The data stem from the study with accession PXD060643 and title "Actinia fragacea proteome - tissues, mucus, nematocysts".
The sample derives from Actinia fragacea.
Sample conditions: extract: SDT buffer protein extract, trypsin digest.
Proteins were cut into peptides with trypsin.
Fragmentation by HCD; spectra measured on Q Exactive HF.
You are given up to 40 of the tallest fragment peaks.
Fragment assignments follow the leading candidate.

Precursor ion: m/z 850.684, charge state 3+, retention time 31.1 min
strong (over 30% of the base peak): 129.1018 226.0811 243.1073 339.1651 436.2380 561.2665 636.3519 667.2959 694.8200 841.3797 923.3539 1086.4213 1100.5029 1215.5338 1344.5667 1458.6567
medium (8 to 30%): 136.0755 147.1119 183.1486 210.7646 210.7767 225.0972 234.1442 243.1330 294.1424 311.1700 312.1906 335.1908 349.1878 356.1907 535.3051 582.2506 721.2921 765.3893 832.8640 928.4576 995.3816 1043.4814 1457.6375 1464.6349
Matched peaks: y1 147.11, y3 349.19, y5 561.27, y6 721.29, y8 923.35, y9 1086.42, b11(2+) 667.30, b12 1464.63, b16(2+) 995.38, y1-H2O 129.10, b3-NH3 312.19, imm Y 136.08
Ranked matches:
#1 KVTLKEDEC[Carbamidomethyl]DDMYDSC[Carbamidomethyl]PDMAK	90%
Calculated mass: 2549.0430 Da; Bonds covered: 7 of 20; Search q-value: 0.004; Measured neutral mass: 2549.030 Da; Residues whose order the peaks leave open: K1-D11, D14-S15, P17-D18, M19-A20